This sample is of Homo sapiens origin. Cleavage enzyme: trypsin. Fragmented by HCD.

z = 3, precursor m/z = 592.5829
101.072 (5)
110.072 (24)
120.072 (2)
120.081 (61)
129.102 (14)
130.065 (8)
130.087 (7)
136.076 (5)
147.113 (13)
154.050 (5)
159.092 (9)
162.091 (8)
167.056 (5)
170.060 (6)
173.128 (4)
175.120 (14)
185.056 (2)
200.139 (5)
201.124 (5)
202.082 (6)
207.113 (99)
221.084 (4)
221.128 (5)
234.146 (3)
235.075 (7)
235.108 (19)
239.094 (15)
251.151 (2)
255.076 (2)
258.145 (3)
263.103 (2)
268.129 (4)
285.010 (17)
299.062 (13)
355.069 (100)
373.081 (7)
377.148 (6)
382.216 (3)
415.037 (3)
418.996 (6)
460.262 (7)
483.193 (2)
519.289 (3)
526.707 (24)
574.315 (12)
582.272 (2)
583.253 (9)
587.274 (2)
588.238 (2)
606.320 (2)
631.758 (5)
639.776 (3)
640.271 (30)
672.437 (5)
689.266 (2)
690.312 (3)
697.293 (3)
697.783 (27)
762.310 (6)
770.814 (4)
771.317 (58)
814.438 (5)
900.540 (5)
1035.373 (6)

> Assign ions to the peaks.
y1 (175.12), y3 (460.26), y5 (690.31), y7 2+ (483.19), y8 2+ (526.71), y9 2+ (583.25), y10 2+ (640.27), y11 2+ (697.78), y12 2+ (771.32), b2 (235.11), y8-NH3 (1035.37), y10-NH3 2+ (631.76), y11-NH3 2+ (689.27), y12-H2O 2+ (762.31), a2 (207.11), internal-IS-CO (173.13), internal-IS (201.12), internal-FD (263.10), internal-FDN (377.15), immonium F (120.08)

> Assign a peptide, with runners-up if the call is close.
1. SFFDNISC(+57.02)DDN(+0.98)RER (prob. 99%)

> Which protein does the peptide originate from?
Protein LSM14 homolog A (LSM14A, Q8ND56), residues 368 to 381.

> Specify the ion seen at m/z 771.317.
The signal at m/z 771.317 corresponds to y12 2+, namely the last 12 residues (FDNISCDDNRER), charge 2+.